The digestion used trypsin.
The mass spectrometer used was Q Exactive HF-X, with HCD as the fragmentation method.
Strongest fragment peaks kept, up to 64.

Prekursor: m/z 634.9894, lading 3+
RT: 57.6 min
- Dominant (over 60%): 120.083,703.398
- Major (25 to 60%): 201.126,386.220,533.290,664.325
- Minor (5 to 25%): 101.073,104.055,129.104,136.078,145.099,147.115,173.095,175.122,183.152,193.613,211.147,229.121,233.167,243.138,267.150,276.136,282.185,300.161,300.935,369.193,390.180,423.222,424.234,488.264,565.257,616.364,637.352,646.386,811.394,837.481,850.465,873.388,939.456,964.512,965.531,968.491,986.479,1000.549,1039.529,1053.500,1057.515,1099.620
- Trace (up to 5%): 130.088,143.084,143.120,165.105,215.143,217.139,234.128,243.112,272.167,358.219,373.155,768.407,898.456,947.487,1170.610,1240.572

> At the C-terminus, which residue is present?
Arginine, i.e. R.

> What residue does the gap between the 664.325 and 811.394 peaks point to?
A difference of 147.069 is observed; it matches phenylalanine (F), residue mass 147.068.

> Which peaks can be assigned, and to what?
mz,ion
175.122,y1 +R
386.220,y3 +PN
193.613,y3 2+
533.290,y4 +F
267.150,y4 2+
703.398,y6 +GL
850.465,y7 +F
964.512,y8 +N
565.257,b5
664.325,b6 +V
811.394,b7 +F
939.456,b8 +Q
1053.500,b9 +N
369.193,y3-NH3
947.487,y8-NH3
1240.572,b11-NH3
243.112,internal-QN
276.136,internal-FQ
358.219,internal-LFP
390.180,internal-FQN
101.073,imm. Q
104.055,imm. M
120.083,imm. F

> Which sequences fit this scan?
KSMSMVFQNFGLFPNR (prob. 0.99)
Probably co-isolated: DLAAEMVDLYK (2+), giving y1 147.115, b2 229.121, b3 300.161, y6 768.407, y8 968.491, y9 1039.529